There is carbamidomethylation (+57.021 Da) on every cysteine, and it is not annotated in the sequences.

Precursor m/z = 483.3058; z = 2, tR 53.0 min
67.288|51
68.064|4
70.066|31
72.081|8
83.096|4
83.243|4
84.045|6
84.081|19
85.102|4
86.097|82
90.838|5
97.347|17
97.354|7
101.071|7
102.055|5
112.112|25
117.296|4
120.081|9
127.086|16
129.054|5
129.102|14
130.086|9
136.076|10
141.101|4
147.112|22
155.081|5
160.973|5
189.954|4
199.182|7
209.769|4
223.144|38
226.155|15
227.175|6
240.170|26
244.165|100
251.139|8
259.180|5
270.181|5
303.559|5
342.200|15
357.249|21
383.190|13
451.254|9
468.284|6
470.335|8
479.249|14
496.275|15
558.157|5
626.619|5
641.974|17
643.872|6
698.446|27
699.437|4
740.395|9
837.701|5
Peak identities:
- 244.165: y2+
- 86.097: imm. L/I
- 70.066: imm. P
- 698.446: y6+
- 240.170: a2+
- 147.112: y1+
- 357.249: y3+
- 84.081: imm. K-NH3
- 127.086: a1+
- 226.155: y2-H2O+
- 342.200: internal LDL
- 496.275: b4+
- 479.249: b4-NH3+
- 129.102: y1-H2O+
- 383.190: b3+
- 130.086: y1-NH3+
- 470.335: y4+
- 251.139: b2-NH3+
- 101.071: imm. Q
- 199.182: internal LL-CO
- 227.175: internal LL
- 84.045: imm. Q-NH3
- 155.081: b1+
Shortlist:
- [+26.0157]-QLDLLLPK | 90%
Monoisotopic mass: 964.5957 Da; Source protein: Prostacyclin synthase (PTGIS, A0A8I3PJM8); Protein positions: 209-216; Taxon: Canis lupus; Neutral mass: 964.597 Da; Order not shown by the fragments: none

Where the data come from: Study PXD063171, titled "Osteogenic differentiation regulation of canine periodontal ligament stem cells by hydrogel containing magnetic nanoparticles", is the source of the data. Material from Canis lupus lupus was analysed. The study tests whether an injectable silk fibroin hydrogel containing magnetic nanohydroxyapatite and/or osteogenic growth peptide promotes osteogenic differentiation of canine periodontal ligament stem cells. Proteomics of cells cultured with the different hydrogel formulations was used to identify the signalling pathways involved. Digest: trypsin. The mass spectrometer was Q Exactive.